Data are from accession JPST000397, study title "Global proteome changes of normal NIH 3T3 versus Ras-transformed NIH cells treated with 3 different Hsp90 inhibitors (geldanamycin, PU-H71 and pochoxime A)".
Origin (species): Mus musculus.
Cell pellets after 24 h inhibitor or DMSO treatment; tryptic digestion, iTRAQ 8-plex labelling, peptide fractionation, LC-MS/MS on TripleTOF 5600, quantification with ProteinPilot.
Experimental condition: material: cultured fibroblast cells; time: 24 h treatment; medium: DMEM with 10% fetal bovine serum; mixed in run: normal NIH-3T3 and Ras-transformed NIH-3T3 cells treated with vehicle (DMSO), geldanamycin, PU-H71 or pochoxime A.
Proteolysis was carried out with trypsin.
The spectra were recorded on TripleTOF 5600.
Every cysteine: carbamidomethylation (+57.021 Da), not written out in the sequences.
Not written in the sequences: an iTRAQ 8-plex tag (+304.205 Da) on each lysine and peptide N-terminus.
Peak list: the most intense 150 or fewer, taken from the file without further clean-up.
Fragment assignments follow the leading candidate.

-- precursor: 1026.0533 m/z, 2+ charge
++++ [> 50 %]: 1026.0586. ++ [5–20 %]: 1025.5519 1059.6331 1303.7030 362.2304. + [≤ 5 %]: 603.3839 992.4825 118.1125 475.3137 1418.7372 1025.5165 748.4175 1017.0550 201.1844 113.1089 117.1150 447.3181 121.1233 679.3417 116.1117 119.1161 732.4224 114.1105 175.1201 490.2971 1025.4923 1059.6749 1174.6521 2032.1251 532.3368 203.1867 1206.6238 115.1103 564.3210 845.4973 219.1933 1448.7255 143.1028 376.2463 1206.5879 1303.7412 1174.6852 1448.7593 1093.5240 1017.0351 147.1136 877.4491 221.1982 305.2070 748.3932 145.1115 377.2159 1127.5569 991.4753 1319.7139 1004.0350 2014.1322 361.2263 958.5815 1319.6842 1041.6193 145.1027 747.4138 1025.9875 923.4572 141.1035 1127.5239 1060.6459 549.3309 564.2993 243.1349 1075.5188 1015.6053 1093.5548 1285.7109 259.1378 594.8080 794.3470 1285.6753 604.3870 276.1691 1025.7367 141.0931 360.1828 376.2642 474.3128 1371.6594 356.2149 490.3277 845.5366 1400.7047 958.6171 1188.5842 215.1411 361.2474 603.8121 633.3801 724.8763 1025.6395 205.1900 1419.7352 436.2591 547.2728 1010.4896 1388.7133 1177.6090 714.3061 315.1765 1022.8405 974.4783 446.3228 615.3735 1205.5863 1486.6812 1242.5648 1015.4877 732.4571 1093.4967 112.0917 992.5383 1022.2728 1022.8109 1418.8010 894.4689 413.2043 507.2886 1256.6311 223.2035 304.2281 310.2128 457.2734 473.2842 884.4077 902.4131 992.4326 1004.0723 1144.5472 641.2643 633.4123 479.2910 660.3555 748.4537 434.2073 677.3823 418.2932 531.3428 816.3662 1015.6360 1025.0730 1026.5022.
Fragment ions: 175.1201 y_1 | 276.1691 y_2 | 377.2159 y_3 | 490.2971 y_4 | 603.3839 y_5 | 732.4224 y_6 | 845.4973 y_7 | 958.5815 y_8 | 1059.6331 y_9 | 1174.6521 y_10 | 1303.7030 y_11 | 1418.7372 y_12 | 362.2304 b_1 | 475.3137 b_2 | 532.3368 b_3 | 633.3801 b_4 | 748.4175 b_5 | 877.4491 b_6 | 992.4825 b_7 | 1093.5240 b_8 | 1206.6238 b_9 | 1319.7139 b_10 | 1448.7255 b_11 | 259.1378 y_2-NH3 | 360.1828 y_3-NH3 | 1041.6193 y_9-H2O | 1285.7109 y_11-H2O | 1400.7047 y_12-H2O | 615.3735 b_4-H2O | 974.4783 b_7-H2O | 1075.5188 b_8-H2O | 1188.5842 b_9-H2O | 447.3181 a_2 | 1017.0550 prec-H2O^2 | 1026.0586 prec^2 | 243.1349 int. IE | 356.2149 int. LIE | 113.1089 reporter | 114.1105 reporter | 115.1103 reporter | 116.1117 reporter | 117.1150 reporter | 118.1125 reporter | 119.1161 reporter | 604.3870 y_5 isotope | 1060.6459 y_9 isotope | 1419.7352 y_12 isotope
Match: GLGTDEDTLIEILTTR, 99%
PTMs: only the fixed ones
Chemical formula: C81[13C]7H151N22[15N]O32
Calculated monoisotopic mass: 2050.1101 Da
Mass error: -8.8 ppm
Cleavages seen: 15 of 15
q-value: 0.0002
Source protein: Annexin A1 (Anxa1, P10107)
Location: 129-144
Taxon: Mus musculus
Measured neutral mass: 2050.092 Da